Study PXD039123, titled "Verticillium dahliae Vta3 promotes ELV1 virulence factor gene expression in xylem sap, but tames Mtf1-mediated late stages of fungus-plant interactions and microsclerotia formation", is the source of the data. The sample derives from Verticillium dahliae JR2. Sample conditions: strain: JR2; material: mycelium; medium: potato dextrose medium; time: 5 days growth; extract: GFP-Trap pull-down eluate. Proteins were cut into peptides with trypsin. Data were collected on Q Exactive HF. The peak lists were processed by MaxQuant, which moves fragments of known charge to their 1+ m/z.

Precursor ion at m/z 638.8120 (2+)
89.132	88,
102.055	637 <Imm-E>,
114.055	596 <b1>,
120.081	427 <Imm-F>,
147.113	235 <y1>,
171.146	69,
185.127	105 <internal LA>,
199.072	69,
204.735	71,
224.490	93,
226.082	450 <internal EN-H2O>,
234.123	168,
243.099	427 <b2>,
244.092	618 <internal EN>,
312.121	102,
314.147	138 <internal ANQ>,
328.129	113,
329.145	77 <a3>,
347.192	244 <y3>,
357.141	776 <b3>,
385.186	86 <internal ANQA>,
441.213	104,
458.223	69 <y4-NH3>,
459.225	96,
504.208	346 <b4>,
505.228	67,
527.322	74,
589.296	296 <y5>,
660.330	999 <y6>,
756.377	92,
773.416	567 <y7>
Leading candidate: (+42.01)-AENFLANQAEK - 99%
Modified residues: acetylation on the N-terminus
Monoisotopic mass: 1275.6095 Da
Intensity explained: 85%
Cleavages seen: 8 of 10
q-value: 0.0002
Observed mass: 1275.609 Da